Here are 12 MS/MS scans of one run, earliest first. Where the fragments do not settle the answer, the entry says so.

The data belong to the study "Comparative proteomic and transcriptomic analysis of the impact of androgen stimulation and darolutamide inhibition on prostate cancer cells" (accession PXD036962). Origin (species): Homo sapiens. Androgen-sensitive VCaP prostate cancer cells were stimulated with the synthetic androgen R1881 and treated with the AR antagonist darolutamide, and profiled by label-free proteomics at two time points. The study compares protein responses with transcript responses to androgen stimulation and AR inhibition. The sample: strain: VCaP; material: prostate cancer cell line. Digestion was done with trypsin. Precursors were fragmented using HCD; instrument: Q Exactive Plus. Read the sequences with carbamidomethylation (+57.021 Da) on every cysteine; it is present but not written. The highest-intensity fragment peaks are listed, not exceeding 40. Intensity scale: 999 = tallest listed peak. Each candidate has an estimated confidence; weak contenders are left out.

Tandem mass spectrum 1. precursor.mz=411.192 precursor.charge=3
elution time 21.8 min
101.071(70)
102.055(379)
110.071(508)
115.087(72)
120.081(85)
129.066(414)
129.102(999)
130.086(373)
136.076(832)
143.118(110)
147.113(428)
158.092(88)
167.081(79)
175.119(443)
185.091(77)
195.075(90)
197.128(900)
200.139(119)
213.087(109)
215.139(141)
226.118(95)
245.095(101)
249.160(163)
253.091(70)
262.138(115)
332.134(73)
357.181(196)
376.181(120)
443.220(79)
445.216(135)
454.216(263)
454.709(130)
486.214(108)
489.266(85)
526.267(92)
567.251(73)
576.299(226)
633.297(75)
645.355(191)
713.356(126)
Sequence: EIEM[Oxidation]HSINDK (prob. 99%)
Peak annotations: y1-H2O = 129.102, Imm-H = 110.071, y1 = 147.113, a1 = 102.055, y1-NH3 = 130.086, y5 = 576.299, y6 2+ = 357.181, a2 = 215.139, y6 = 713.356, y3 = 376.181, y2 = 262.138, y8-H2O 2+ = 486.214, y4 = 489.266

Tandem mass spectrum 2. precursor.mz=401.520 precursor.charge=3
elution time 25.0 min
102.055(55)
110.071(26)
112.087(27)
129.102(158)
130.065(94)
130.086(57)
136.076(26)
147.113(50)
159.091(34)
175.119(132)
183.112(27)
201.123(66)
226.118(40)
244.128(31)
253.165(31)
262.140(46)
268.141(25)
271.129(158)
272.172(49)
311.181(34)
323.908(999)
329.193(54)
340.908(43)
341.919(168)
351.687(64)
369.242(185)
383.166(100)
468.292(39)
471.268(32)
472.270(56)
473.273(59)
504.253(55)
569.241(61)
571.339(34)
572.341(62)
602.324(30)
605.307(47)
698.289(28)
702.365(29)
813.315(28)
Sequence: [Gln->pyro-Glu]-QRDWEDKDK (prob. 90%)
Peak annotations: y1-H2O = 129.102, b3 = 383.166, b4 = 569.241, y1-NH3 = 130.086, Imm-E = 102.055, y1 = 147.113, y2 = 262.140, Imm-W = 159.091, y2-H2O = 244.128, b5 = 698.289, b6 = 813.315, Imm-R-NH3 = 112.087, b2 = 268.141

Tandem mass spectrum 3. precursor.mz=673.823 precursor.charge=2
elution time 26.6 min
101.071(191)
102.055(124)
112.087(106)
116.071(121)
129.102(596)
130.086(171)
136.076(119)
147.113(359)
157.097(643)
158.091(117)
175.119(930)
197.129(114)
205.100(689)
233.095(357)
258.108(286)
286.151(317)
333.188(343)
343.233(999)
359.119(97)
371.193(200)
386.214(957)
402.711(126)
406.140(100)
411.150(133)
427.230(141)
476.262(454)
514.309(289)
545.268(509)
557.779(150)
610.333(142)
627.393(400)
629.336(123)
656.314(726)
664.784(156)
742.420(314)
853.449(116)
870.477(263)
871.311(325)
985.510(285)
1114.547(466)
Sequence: TMEDQDLKPNR (prob. 99%)
Peak annotations: y3 = 386.214, y1 = 175.119, a2 = 205.100, y9 = 1114.547, y5 = 627.393, b2 = 233.095, y6 = 742.420, y4 = 514.309, y8 = 985.510, y7 = 870.477, Imm-Q = 101.071, y9 2+ = 557.779, y7-NH3 2+ = 427.230, Imm-E = 102.055, y1-NH3 = 158.091, y7-NH3 = 853.449, Imm-R-NH3 = 112.087, internal DQD = 359.119

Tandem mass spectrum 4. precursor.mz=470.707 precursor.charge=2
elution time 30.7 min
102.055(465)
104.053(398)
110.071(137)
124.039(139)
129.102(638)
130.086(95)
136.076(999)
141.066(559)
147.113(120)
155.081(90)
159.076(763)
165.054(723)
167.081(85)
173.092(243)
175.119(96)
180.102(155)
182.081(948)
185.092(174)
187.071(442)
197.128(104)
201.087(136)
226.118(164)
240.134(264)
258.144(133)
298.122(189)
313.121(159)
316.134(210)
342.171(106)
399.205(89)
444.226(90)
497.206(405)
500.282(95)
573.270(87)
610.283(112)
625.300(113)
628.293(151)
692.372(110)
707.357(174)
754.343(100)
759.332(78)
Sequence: GEEKPSMY (prob. 99%)
Peak annotations: Imm-Y = 136.076, y1 = 182.081, a2 = 159.076, Imm-E = 102.055, b2 = 187.071, y4 = 497.206, Imm-M = 104.053, internal EK-H2O = 240.134, internal PSM = 316.134, internal PSM-H2O = 298.122, internal PS = 185.092, y2 = 313.121, b6 = 628.293, internal EK = 258.144, y5 = 625.300, b6-H2O = 610.283, y6 = 754.343, internal KPSM = 444.226, internal PS-H2O = 167.081, b7 = 759.332

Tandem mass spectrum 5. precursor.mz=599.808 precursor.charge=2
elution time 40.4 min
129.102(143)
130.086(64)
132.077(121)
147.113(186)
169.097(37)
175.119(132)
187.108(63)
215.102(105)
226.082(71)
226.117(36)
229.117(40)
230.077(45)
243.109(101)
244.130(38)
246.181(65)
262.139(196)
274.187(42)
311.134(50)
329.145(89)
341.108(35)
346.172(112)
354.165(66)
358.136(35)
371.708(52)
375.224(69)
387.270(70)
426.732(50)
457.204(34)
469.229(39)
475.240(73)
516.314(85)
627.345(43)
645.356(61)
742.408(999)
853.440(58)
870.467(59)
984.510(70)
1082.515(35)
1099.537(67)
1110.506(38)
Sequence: VDNQPEELVR (prob. 99%)
Peak annotations: y6 = 742.408, y1 = 175.119, b2 = 215.102, internal NQ = 243.109, b3 = 329.145, y4 = 516.314, y3 = 387.270, y8 = 984.510, y9 = 1099.537, a2 = 187.108, y5 = 645.356, y7 = 870.467, y7-NH3 = 853.440, y6 2+ = 371.708, b3-H2O = 311.134, y7-H2O 2+ = 426.732, internal DN = 230.077, y5-H2O = 627.345, y2 = 274.187, internal PEEL = 469.229, internal QP = 226.117, internal DNQ = 358.136, y9-NH3 = 1082.515, b4 = 457.204

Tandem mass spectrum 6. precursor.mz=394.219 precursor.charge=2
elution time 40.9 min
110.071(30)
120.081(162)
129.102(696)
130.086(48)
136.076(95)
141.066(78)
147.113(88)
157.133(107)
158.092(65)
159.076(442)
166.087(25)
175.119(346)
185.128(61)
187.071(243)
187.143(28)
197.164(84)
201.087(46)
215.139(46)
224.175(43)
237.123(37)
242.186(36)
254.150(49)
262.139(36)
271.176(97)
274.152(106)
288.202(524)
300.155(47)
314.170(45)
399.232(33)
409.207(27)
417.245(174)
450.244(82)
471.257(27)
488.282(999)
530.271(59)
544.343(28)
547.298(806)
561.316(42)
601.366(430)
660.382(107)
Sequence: DAIAEIR (prob. 99%)
Peak annotations: y4 = 488.282, y2 = 288.202, a2 = 159.076, y5 = 601.366, y1 = 175.119, b2 = 187.071, y3 = 417.245, internal AI-CO = 157.133, y2-NH3 = 271.176, y1-NH3 = 158.092, internal AI = 185.128, b3 = 300.155, internal AE = 201.087, internal IAE = 314.170, y3-H2O = 399.232, y4-NH3 = 471.257

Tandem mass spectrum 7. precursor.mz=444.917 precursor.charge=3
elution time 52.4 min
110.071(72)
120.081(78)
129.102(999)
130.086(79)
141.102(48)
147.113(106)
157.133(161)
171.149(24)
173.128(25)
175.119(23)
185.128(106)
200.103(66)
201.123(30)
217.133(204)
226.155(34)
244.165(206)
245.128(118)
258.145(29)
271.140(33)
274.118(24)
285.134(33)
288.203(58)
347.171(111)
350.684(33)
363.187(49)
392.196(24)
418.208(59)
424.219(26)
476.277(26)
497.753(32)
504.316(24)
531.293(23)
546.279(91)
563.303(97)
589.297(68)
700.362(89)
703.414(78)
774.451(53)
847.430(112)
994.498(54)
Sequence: KLPM[Oxidation]PSLFDIR (prob. 80%)
Peak annotations: y9 2+ = 546.279, Imm-F = 120.081, y2 = 288.203, y8 = 994.498, y8 2+ = 497.753, y1 = 175.119
Further peaks fit a co-eluting peptide: LAAQFIPK (2+, m/z 444.27): y1 = 147.113, b2 = 185.128, y2 = 244.165, y4 = 504.316, b5 = 531.293, y6 = 703.414, y7 = 774.451

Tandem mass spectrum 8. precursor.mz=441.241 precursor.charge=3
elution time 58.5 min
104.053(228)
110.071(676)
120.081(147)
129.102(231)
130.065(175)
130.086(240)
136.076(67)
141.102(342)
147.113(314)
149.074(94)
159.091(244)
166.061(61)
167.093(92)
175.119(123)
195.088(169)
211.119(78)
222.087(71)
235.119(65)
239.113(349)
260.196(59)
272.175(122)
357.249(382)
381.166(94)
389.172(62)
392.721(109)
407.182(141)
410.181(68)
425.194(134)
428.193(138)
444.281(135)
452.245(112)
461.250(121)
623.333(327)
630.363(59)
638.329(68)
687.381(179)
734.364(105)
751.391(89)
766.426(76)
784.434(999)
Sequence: IWTHPGWSPLK (prob. 99%)
Peak annotations: y7 = 784.434, Imm-H = 110.071, y3 = 357.249, internal TH = 239.113, y1 = 147.113, Imm-W = 159.091, y1-NH3 = 130.086, y1-H2O = 129.102, y6 = 687.381, internal WTH-H2O = 407.182, internal PGWS = 428.193, y4 = 444.281, internal WTH = 425.194, a2 = 272.175, y8 2+ = 461.250, y8-H2O 2+ = 452.245, y7 2+ = 392.721, internal TH-CO = 211.119, y7-H2O = 766.426, internal PGWSPL = 638.329, internal HP = 235.119, y2 = 260.196, y5 = 630.363

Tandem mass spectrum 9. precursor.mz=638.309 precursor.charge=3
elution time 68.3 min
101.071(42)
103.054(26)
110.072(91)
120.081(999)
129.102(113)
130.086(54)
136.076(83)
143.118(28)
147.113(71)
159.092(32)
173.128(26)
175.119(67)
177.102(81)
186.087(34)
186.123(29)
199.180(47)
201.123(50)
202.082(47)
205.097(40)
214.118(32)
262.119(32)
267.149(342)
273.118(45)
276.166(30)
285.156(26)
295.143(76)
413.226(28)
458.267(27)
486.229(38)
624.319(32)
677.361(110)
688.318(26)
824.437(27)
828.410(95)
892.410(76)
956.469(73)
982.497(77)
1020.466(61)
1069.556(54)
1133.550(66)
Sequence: FFNSANVLQGFQM[Oxidation]HTR (prob. 99%)
Peak annotations: Imm-F = 120.081, a2 = 267.149, y7-CH4SO = 828.410, Imm-H = 110.072, internal GF-CO = 177.102, b2 = 295.143, y7 = 892.410, y8-CH4SO = 956.469, y1 = 175.119, y9 = 1133.550, y8 = 1020.466, y9-CH4SO = 1069.556, internal NS = 202.082, internal NSA = 273.118, Imm-Q = 101.071, internal GF = 205.097, internal AN = 186.087, internal NV = 214.118, internal FN = 262.119, y5-CH4SO = 624.319, y2 = 276.166, internal NV-CO = 186.123, y3 = 413.226, y5 = 688.318, internal ANV = 285.156

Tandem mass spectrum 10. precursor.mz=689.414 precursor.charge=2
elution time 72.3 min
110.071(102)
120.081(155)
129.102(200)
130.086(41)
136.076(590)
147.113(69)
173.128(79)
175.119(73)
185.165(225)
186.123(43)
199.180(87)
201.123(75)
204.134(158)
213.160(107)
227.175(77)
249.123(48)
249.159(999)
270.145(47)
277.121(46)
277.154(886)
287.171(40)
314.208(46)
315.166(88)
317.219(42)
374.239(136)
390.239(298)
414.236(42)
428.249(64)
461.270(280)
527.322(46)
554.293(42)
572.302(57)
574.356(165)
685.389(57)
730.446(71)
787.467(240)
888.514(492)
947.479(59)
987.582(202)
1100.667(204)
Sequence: YILVTGGVISGIGK with an M+1 precursor (prob. 90%)
Peak annotations: a2 = 249.159, b2 = 277.154, Imm-Y = 136.076, y10 = 888.514, b3 = 390.239, y5 = 461.270, y9 = 787.467, internal LV-CO = 185.165, y12 = 1100.667, y11 = 987.582, y1-H2O = 129.102, y6 = 574.356, y2 = 204.134, y4 = 374.239, internal LV = 213.160, internal VTGG = 315.166, internal IL-CO = 199.180, internal VT-CO = 173.128, internal IL = 227.175, internal VT = 201.123, y8 = 730.446, y1 = 147.113, internal LVT = 314.208, y2-H2O = 186.123, y3 = 317.219, y1-NH3 = 130.086

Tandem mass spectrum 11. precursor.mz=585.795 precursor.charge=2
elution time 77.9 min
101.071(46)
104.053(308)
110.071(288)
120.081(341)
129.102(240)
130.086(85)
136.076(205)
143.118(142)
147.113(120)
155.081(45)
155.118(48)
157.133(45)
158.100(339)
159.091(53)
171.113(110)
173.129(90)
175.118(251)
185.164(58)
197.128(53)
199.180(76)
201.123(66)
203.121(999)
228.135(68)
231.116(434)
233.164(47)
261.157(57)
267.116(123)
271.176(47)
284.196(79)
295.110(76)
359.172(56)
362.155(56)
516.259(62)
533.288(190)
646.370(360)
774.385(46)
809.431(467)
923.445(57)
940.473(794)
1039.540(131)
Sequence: MVMYLNMLR (prob. 99%)
Peak annotations: a2 = 203.121, y7 = 940.473, y6 = 809.431, b2 = 231.116, y5 = 646.370, Imm-M = 104.053, y1 = 175.118, Imm-Y = 136.076, y4 = 533.288, y8 = 1039.540, internal MY-CO = 267.116, internal MY = 295.110, internal LN = 228.135, y4-NH3 = 516.259, y7-NH3 = 923.445, b3 = 362.155, internal LNM = 359.172, y2-NH3 = 271.176

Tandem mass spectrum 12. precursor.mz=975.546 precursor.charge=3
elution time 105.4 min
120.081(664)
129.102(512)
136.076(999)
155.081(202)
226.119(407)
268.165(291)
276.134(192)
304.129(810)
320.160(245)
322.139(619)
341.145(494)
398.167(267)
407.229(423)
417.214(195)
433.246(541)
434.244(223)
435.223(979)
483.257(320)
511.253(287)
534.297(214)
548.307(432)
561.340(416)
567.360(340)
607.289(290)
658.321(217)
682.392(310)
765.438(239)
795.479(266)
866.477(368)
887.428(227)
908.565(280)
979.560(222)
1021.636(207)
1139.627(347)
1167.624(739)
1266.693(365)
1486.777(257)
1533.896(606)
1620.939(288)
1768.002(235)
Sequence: ASYIIVPQDGIFSPTSNLLLLDLGHLK (prob. 90%)
Peak annotations: Imm-Y = 136.076, b4 = 435.223, b3-H2O = 304.129, Imm-F = 120.081, b3 = 322.139, y14 = 1533.896, y1-H2O = 129.102, internal PQD = 341.145, b5 = 548.307, a4 = 407.229, internal PQ = 226.119, y21 2+ = 1139.627, y5 = 567.360, y6 = 682.392, y15 = 1620.939, internal PQDGI = 511.253, y8 = 908.565, internal PQDG = 398.167, y7 = 795.479, y16 = 1768.002, internal PQDGIF = 658.321, y9 = 1021.636, b4-H2O = 417.214